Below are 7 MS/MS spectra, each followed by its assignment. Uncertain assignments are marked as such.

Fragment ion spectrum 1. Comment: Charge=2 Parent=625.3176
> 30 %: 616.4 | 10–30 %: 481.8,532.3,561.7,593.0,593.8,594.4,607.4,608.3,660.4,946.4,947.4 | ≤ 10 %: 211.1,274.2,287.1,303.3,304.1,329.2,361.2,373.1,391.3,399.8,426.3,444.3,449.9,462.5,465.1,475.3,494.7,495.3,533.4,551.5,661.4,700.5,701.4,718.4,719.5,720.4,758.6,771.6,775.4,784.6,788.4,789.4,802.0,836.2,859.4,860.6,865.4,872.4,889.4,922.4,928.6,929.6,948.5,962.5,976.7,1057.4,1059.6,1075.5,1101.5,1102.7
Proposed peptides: {"LW[+3.9949]SAQQGNSVR": "90%"}
Modified residues: oxidation to kynurenine on W2; Chemical formula: C52H84N18O18; Monoisotopic mass: 1248.6211 Da; Mass error: -0.4 ppm; Matched intensity: 54%; Bonds covered: 7 of 10; Source protein: TAF5-like RNA polymerase II p300/CBP-associated factor-associated factor 65 kDa subunit 5L (TAF5L, O75529); Residues: 452-462; Species: Homo sapiens
What each peak is: {"361.2": "y3", "475.3": "y4", "532.3": "y5", "660.4": "y6", "788.4": "y7", "859.4": "y8", "946.4": "y9", "304.1": "b2", "391.3": "b3", "718.4": "b6", "775.4": "b7", "889.4": "b8", "929.6": "y9-NH3", "616.4": "parent-H2O^2", "533.4": "y5 iso1", "661.4": "y6 iso1", "719.5": "b6 iso1", "789.4": "y7 iso1", "860.6": "y8 iso1", "947.4": "y9 iso1"}

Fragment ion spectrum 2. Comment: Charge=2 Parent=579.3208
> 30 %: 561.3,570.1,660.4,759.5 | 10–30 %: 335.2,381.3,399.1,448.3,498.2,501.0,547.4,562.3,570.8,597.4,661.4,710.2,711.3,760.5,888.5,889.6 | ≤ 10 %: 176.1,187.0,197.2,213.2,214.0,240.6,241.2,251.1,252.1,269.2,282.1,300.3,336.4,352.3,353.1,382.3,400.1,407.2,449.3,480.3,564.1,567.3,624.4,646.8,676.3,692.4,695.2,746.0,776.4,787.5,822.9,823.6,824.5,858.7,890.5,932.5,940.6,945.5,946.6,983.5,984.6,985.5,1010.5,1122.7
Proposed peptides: {"[+26.0157]-ADSVVVLLC[+57.0215]R": "85%"}
Modified residues: an acetaldehyde adduct on the N-terminus and carbamidomethylation on C9; Monoisotopic mass: 1156.6274 Da; Mass error: -0.3 ppm; Matched intensity: 73%; Bonds covered: 8 of 9; Source protein: Regulator of nonsense transcripts 1 (UPF1, Q92900); Residues: 201-210; Species: Homo sapiens
What each peak is: {"335.2": "y2", "448.3": "y3", "561.3": "y4", "660.4": "y5", "759.5": "y6", "945.5": "y8", "213.2": "b2", "300.3": "b3", "399.1": "b4", "498.2": "b5", "597.4": "b6", "710.2": "b7", "823.6": "b8", "983.5": "b9", "282.1": "b3-H2O", "381.3": "b4-H2O", "480.3": "b5-H2O", "692.4": "b7-H2O", "570.1": "parent-H2O^2", "382.3": "b4-H2O iso1", "400.1": "b4 iso1", "449.3": "y3 iso1", "562.3": "y4 iso1", "661.4": "y5 iso1", "760.5": "y6 iso1", "824.5": "b8 iso1", "946.6": "y8 iso1"}

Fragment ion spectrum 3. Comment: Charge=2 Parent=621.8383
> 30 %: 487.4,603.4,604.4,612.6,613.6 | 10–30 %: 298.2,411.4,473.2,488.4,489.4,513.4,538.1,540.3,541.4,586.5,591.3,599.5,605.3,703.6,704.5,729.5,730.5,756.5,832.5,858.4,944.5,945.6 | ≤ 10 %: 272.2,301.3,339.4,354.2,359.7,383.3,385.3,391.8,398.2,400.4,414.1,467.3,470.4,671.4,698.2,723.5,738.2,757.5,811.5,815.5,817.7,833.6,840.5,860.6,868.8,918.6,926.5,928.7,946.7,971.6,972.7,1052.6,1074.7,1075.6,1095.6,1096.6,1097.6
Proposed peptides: {"[+26.0157]-AAELETDIRAK": "80%"}
What each peak is: {"487.4": "y4", "703.6": "y6", "832.5": "y7", "473.2": "y8^2", "1074.7": "y9", "538.1": "y9^2", "298.2": "b3", "411.4": "b4", "540.3": "b5", "756.5": "b7", "513.4": "b9^2", "1096.6": "b10", "470.4": "y4-NH3", "815.5": "y7-NH3", "928.7": "y8-NH3", "383.3": "a4", "612.6": "parent-H2O^2", "704.5": "y6 iso1", "833.6": "y7 iso1", "1097.6": "b10 iso1"}

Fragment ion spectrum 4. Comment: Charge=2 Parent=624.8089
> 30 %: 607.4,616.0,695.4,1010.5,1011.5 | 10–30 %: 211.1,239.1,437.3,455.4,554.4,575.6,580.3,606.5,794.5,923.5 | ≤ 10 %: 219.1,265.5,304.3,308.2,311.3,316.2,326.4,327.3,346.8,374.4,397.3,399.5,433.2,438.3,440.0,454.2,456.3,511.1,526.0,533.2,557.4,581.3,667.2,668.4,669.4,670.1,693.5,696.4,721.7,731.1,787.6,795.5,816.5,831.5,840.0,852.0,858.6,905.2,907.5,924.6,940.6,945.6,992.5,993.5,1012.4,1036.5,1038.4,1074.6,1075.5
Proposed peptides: {"[+26.0157]-VLSEVDFEER": "85%"}
Modified residues: an acetaldehyde adduct on the N-terminus; Monoisotopic mass: 1247.6034 Da; Mass error: -0.1 ppm; Matched intensity: 71%; Bonds covered: 8 of 9; Source protein: Protein capicua homolog (CIC, Q96RK0); Residues: 2258-2267; Species: Homo sapiens
What each peak is: {"304.3": "y2", "433.2": "y3", "580.3": "y4", "695.4": "y5", "794.5": "y6", "923.5": "y7", "1010.5": "y8", "239.1": "b2", "326.4": "b3", "455.4": "b4", "554.4": "b5", "669.4": "b6", "816.5": "b7", "945.6": "b8", "1074.6": "b9", "992.5": "y8-H2O", "308.2": "b3-H2O", "437.3": "b4-H2O", "211.1": "a2", "616.0": "parent-H2O^2", "456.3": "b4 iso1", "696.4": "y5 iso1", "795.5": "y6 iso1", "924.6": "y7 iso1", "1011.5": "y8 iso1"}

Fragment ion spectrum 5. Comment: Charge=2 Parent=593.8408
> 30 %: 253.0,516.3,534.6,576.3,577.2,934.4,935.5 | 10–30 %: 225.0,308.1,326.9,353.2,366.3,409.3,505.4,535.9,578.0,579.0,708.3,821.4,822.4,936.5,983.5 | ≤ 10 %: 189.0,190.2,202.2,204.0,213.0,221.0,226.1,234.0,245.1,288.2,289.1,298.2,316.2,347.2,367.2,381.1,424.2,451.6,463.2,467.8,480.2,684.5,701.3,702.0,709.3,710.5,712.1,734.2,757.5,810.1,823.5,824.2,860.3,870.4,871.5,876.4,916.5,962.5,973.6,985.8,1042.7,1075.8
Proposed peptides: {"[+26.0157]-ILILEM[+15.9949]DIGK": "70%"}
What each peak is: {"204.0": "y2", "708.3": "y6", "821.4": "y7", "934.4": "y8", "467.8": "y8^2", "253.0": "b2", "366.3": "b3", "870.4": "b7", "983.5": "b8", "916.5": "y8-H2O", "225.0": "a2", "709.3": "y6 iso1", "871.5": "b7 iso1"}

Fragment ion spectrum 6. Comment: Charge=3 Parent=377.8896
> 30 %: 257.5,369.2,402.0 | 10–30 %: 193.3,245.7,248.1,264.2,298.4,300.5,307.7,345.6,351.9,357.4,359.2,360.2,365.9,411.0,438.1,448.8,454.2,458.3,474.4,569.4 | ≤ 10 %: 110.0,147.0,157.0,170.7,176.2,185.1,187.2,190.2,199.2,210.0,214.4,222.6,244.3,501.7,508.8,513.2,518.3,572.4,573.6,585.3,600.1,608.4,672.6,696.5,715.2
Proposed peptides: {"QKAMVVDLVK as its M+1 isotope": "80%"}
What each peak is: {"147.0": "y1", "359.2": "y3", "474.4": "y4", "402.0": "y7^2", "438.1": "y8^2", "501.7": "y9^2"}

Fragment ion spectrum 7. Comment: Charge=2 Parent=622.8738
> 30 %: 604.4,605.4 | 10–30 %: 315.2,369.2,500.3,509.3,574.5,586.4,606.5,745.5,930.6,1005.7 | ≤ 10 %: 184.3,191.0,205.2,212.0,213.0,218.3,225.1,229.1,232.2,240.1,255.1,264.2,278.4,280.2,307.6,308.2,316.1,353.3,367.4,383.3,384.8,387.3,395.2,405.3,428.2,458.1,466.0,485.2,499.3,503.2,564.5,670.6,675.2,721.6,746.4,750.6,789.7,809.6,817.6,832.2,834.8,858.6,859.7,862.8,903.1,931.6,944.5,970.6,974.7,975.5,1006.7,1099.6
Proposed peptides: {"[+26.0157]-NVFLLGFIPAK": "90%"}
Modified residues: an acetaldehyde adduct on the N-terminus; Monoisotopic mass: 1243.7329 Da; Mass error: +0.1 ppm; Matched intensity: 23%; Bonds covered: 5 of 10; Source protein: Regulator of nonsense transcripts 1 (UPF1, Q92900); Residues: 190-200; Species: Homo sapiens
What each peak is: {"315.2": "y3", "428.2": "y4", "745.5": "y7", "858.6": "y8", "1005.7": "y9", "387.3": "b3", "500.3": "b4", "817.6": "b7", "930.6": "b8", "369.2": "b3-H2O", "746.4": "y7 iso1", "859.7": "y8 iso1", "931.6": "b8 iso1"}

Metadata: Sample: Homo sapiens. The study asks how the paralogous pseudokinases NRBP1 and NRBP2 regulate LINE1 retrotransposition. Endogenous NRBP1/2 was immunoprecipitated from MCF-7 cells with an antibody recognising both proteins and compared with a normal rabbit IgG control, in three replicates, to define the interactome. Protein digestion was performed with trypsin. Expect fragment mass errors of up to 0.5 m/z.